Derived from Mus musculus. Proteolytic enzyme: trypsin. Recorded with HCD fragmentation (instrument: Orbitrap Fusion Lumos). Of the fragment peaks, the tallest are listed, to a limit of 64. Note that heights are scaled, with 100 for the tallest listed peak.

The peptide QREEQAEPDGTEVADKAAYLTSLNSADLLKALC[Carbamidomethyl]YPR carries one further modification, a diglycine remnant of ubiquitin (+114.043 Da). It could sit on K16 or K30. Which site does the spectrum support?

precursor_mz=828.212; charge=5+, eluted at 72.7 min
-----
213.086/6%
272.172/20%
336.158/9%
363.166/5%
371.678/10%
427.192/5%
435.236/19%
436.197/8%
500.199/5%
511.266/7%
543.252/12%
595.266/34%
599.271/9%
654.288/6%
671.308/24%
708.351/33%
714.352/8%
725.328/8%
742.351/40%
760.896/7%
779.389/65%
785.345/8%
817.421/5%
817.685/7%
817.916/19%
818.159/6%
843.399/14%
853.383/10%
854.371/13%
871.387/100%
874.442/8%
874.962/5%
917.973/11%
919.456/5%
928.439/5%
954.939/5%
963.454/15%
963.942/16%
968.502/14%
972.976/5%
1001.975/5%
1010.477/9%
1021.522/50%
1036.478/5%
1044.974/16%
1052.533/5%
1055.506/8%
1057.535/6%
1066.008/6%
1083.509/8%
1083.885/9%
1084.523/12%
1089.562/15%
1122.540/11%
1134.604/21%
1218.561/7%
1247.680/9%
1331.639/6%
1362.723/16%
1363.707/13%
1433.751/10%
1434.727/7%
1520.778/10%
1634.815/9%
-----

The answer is K30, corresponding to QREEQAEPDGTEVADKAAYLTSLNSADLLK[GG]ALC[Carbamidomethyl]YPR. Fits K30, not K16: y13²⁺ at 817.916, y7 at 1021.522 and y8 at 1134.604.

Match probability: 0.99
Fragment matches: {"272.17": "y2 +PR", "435.24": "y3 +Y", "595.27": "y4 +C[Carbamidomethyl]", "708.35": "y5 +L", "779.39": "y6 +A", "1021.52": "y7 +K[GG]", "511.27": "y7²⁺", "1134.60": "y8 +L", "1247.68": "y9 +L", "1362.72": "y10 +D", "1433.75": "y11 +A", "1520.78": "y12 +S", "760.90": "y12²⁺", "1634.82": "y13 +N", "817.92": "y13²⁺", "917.97": "y15²⁺ +SL", "968.50": "y16²⁺ +T", "1089.56": "y29³⁺", "543.25": "b4", "671.31": "b5 +Q", "336.16": "b5²⁺", "742.35": "b6 +A", "371.68": "b6²⁺", "871.39": "b7 +E", "436.20": "b7²⁺", "963.45": "b18²⁺", "1044.97": "b19²⁺ +Y", "654.29": "b5-NH3", "725.33": "b6-NH3", "363.17": "b6-NH3²⁺", "853.38": "b7-H2O", "854.37": "b7-NH3", "427.19": "b7-H2O²⁺", "954.94": "b18-NH3²⁺", "1036.48": "b19-NH3²⁺", "714.35": "a6", "843.40": "a7", "213.09": "int(PD)", "500.20": "int(PDGTE)"}